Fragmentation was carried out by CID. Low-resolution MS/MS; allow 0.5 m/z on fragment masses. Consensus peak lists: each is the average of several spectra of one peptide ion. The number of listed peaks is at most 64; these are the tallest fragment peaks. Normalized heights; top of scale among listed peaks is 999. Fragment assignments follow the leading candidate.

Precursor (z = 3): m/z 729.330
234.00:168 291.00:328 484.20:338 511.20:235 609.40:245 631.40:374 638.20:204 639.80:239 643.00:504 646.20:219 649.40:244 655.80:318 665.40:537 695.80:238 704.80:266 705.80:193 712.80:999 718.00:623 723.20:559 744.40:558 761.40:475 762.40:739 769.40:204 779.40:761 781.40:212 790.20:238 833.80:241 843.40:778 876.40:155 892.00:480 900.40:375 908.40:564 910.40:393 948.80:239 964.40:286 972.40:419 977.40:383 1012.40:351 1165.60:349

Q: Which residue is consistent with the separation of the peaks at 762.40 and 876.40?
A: The step is 114.00; asparagine (N) has residue mass 114.04 and matches it.

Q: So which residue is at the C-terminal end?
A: The residue is lysine (K).

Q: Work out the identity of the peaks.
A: y2 +SK 234.00 | y3 +G 291.00 | y7 665.40 | y8 +N 779.40 | y9 +E 908.40 | y10 2+ +I 511.20 | y12 2+ +C(+57.02)E 655.80 | y13 2+ +N 712.80 | y14 2+ +L 769.40 | y16 2+ +DF 900.40 | y18 2+ +GS 972.40 | b6 649.40 | b7 +L 762.40 | b8 +N 876.40 | b10 +C(+57.02)E 1165.60 | b11 2+ +I 639.80 | b12 2+ +E 704.80 | b13 2+ +N 761.40 | b14 2+ +G 790.20 | b16 2+ +GM(+15.99) 892.00 | b17 2+ +L 948.80 | b18 2+ +G 977.40 | b5-H2O 484.20 | b7-H2O 744.40 | b12-H2O 2+ or b12-NH3 2+ 695.80

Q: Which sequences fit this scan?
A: EIGSDFLNC(+57.02)EIENGGM(+15.99)LGSK (prob. 0.99)